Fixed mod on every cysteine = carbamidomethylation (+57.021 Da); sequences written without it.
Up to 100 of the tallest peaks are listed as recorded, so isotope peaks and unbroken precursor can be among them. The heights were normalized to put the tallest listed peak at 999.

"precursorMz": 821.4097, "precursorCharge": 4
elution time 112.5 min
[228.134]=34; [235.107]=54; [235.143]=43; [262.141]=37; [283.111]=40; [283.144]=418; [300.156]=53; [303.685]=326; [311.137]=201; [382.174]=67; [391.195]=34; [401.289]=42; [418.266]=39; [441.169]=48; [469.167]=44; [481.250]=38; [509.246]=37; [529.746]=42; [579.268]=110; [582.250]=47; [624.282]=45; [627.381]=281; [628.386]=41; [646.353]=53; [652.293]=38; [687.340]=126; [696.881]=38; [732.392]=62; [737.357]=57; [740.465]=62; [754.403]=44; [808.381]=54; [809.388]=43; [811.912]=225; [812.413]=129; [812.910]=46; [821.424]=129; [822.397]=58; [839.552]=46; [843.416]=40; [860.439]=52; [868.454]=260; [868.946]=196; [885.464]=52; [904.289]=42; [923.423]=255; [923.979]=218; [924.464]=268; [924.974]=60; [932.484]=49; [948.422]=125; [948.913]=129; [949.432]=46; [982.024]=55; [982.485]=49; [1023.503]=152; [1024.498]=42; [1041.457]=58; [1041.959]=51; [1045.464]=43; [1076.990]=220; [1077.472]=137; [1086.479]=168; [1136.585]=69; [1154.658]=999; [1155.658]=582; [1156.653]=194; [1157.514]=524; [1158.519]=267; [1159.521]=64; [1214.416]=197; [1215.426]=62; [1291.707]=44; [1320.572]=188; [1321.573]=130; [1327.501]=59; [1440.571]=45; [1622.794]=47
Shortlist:
- GSNLHDLADYAYVQIN(+0.98)DTHPSMVIPELIR, confident, 98%
Calculated mass: 3281.6027 Da; Error: +2.1 ppm; Backbone bonds with an ion: 18 of 28; Observed mass: 3281.610 Da
Assigned peaks: internal-NL 228.134; internal-YA 235.107; internal-DLA 300.156; internal-YVQ 391.195; y3 401.289; internal-N(+0.98)DTH 469.167; a5 481.250; b5 509.246; b11^2+ 579.268; b6 624.282; y5 627.381; y5 isotope 628.386; y11^2+ 646.353; b12-NH3^2+ 652.293; y12^2+ 696.881; b7 737.357; y6 740.465; y13^2+ 754.403; b8 808.381; b8 isotope 809.388; y14^2+ 811.912; y14^2+ isotope 812.413; y14^2+ 2nd isotope 812.910; y15^2+ 868.454; b9 923.423; y16-NH3^2+ 923.979; y16^2+ 932.484; y17^2+ 982.024; b10 1086.479; y10 1154.658; y10 isotope 1155.658; y10 2nd isotope 1156.653; b11 1157.514; b11 isotope 1158.519; b11 2nd isotope 1159.521; y11 1291.707; b12 1320.572; b12 isotope 1321.573; y14 1622.794

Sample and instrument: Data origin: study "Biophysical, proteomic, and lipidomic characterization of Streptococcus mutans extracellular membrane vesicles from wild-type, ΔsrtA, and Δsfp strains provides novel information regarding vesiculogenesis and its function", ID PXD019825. Sample from Streptococcus mutans serotype C. Recorded for this sample: material: cytoplasmic membrane; medium: Terleckyj defined medium; genotype: wild type. Peptides were produced with trypsin as the protease. Measurements were performed with Q Exactive HF as the instrument.